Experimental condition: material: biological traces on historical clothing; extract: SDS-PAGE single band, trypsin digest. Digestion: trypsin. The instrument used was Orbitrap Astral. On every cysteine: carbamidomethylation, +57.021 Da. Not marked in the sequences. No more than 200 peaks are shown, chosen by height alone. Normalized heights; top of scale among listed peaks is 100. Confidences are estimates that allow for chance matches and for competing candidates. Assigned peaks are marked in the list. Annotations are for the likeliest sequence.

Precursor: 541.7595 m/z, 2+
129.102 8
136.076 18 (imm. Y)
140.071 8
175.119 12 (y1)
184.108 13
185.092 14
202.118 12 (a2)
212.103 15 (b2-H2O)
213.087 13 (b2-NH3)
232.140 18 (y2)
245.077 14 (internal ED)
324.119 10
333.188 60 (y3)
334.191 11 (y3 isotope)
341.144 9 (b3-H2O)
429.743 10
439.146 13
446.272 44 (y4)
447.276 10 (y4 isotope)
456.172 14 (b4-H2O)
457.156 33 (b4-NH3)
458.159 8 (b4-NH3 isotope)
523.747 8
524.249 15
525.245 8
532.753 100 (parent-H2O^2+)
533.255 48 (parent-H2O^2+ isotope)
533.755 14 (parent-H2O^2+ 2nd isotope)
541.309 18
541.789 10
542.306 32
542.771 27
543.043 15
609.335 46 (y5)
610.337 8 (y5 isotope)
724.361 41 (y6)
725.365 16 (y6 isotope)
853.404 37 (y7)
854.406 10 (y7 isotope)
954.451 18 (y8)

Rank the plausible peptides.
QTEDYITGR
Match probability: 0.99

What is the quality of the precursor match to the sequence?
The theoretical m/z is 541.7593, which gives an error of +0.4 ppm.

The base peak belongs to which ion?
m/z 532.753 is due to parent-H2O^2+, that is, the whole peptide after loss of water.

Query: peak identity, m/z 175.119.
The identity of the m/z 175.119 peak is y1: the last residue (R), charge 1+.